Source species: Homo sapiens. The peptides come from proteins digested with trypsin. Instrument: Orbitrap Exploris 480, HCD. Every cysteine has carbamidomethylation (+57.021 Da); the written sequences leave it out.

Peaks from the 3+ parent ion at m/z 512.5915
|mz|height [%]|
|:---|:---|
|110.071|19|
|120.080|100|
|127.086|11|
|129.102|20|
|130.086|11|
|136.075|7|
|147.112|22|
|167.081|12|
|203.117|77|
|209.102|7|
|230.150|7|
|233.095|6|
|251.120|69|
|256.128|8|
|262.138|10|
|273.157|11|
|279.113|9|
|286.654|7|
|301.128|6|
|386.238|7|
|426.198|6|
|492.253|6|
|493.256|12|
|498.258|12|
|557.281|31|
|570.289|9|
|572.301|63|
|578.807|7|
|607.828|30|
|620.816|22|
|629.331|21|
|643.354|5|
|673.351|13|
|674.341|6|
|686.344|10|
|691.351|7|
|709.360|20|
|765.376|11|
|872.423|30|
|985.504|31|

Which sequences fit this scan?
1. FMTK[Carbamyl]IYHPNVDK: 90%

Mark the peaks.
110.071  H immonium
120.080  F immonium
129.102  y1-H2O
130.086  y1-NH3
136.075  Y immonium
147.112  y1
233.095  int MT
251.120  a2
262.138  y2
273.157  int TK[Carbamyl]
279.113  b2
286.654  y5++
301.128  int YH
386.238  int TK[Carbamyl]I
426.198  int PNVD
493.256  y8++
570.289  y9-NH3++
572.301  y5
578.807  y9++
620.816  y10-NH3++
629.331  y10++
686.344  y11-NH3++
691.351  y6-H2O
709.360  y6
872.423  y7
985.504  y8